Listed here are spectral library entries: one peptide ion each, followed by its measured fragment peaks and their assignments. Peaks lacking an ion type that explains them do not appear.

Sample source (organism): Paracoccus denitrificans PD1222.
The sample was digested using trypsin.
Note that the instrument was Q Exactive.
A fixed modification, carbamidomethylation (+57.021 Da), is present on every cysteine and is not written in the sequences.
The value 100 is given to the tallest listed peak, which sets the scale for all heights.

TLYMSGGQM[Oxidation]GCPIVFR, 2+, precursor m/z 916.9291
136.0759 [91] (Y immonium); 175.1190 [44] (y1); 187.1444 [87] (a2); 215.1391 [100] (b2); 322.1881 [60] (y2); 378.2030 [68] (b3); 421.2567 [40] (y3); 631.3934 [55] (y5);
848.4440 [23] (y7); 849.4504 [24] (y7 13C); 995.4821 [14] (y8); 996.4819 [16] (y8 13C); 1237.5844 [14] (y11); 1260.6129 [17] (y12-CH4SO); 1324.6146 [21] (y12)
Match confidence: 0.99

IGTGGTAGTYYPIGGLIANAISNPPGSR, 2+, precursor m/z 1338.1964
416.2266 [5] (y4); 495.2660 [4] (y5-H2O); 496.2536 [3] (y5-NH3); 513.2797 [78] (y5); 540.2772 [8] (b7-H2O); 627.3209 [13] (y6); 698.3484 [9] (b9-H2O); 714.3546 [21] (y7);
827.4361 [5] (y8); 861.4047 [10] (b10-H2O); 879.4265 [3] (b10); 898.4692 [5] (y9); 1012.5135 [13] (y10); 1024.4761 [18] (b11-H2O); 1042.4723 [4] (b11); 1083.5649 [20] (y11);
1196.6354 [12] (y12); 1366.7269 [11] (y14); 1423.7705 [31] (y15); 1536.8313 [3] (y16); 1633.9058 [100] (y17); 1796.9762 [30] (y18); 1960.0350 [10] (y19); 2118.0764 [8] (y21)
Match confidence: 0.99